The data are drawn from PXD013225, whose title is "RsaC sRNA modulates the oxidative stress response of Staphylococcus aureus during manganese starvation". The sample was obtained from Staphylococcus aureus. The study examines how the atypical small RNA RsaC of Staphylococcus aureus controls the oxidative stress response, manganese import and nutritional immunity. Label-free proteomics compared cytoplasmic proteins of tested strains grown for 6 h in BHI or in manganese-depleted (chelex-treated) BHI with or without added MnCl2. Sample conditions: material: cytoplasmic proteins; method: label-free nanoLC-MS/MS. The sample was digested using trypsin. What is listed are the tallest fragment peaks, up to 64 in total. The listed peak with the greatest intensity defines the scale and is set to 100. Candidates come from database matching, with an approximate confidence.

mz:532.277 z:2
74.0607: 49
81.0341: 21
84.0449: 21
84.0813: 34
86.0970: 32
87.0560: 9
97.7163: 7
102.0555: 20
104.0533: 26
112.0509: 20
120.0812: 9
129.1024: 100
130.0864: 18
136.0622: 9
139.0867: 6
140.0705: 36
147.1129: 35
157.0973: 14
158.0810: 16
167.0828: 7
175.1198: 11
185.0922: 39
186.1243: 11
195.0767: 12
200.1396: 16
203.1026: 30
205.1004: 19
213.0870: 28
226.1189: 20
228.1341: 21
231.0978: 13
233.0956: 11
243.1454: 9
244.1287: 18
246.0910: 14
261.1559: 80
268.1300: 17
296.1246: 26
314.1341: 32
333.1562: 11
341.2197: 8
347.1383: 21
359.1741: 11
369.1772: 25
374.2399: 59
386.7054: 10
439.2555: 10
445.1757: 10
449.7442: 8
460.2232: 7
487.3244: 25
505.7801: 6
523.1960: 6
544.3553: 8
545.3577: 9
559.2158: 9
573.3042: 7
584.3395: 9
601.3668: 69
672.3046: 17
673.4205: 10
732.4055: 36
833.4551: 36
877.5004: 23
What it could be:
1) ETTMNILNK (99%)
Modifications: none; Theoretical neutral mass: 1062.5379 Da; Matched intensity: 70%; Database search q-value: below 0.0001; Precursor neutral mass: 1062.539 Da
Fragment matches:
74.0607: 49 imm T
81.0341: 21 ?
84.0449: 21 imm E-H2O
84.0813: 34 imm K-NH3
86.0970: 32 imm L/I
87.0560: 9 imm N
97.7163: 7 ?
102.0555: 20 a1
104.0533: 26 imm M
112.0509: 20 ?
120.0812: 9 ?
129.1024: 100 y1-H2O
130.0864: 18 y1-NH3
136.0622: 9 ?
139.0867: 6 ?
140.0705: 36 ?
147.1129: 35 y1
157.0973: 14 ?
158.0810: 16 ?
167.0828: 7 ?
175.1198: 11 ?
185.0922: 39 ?
186.1243: 11 ?
195.0767: 12 ?
200.1396: 16 NI-CO internal
203.1026: 30 a2
205.1004: 19 TM-CO internal
213.0870: 28 b2-H2O
226.1189: 20 ?
228.1341: 21 NI internal
231.0978: 13 b2
233.0956: 11 TM internal
243.1454: 9 y2-H2O
244.1287: 18 y2-NH3
246.0910: 14 MN internal
261.1559: 80 y2
268.1300: 17 ?
296.1246: 26 ?
314.1341: 32 b3-H2O
333.1562: 11 ?
341.2197: 8 NIL internal
347.1383: 21 TMN internal
359.1741: 11 MNI internal
369.1772: 25 ?
374.2399: 59 y3
386.7054: 10 ?
439.2555: 10 ?
445.1757: 10 b4-H2O
449.7442: 8 ?
460.2232: 7 TMNI internal
487.3244: 25 y4
505.7801: 6 ?
523.1960: 6 ?
544.3553: 8 ?
545.3577: 9 ?
559.2158: 9 b5-H2O
573.3042: 7 ?
584.3395: 9 y5-NH3
601.3668: 69 y5
672.3046: 17 b6-H2O
673.4205: 10 ?
732.4055: 36 y6
833.4551: 36 y7
877.5004: 23 ?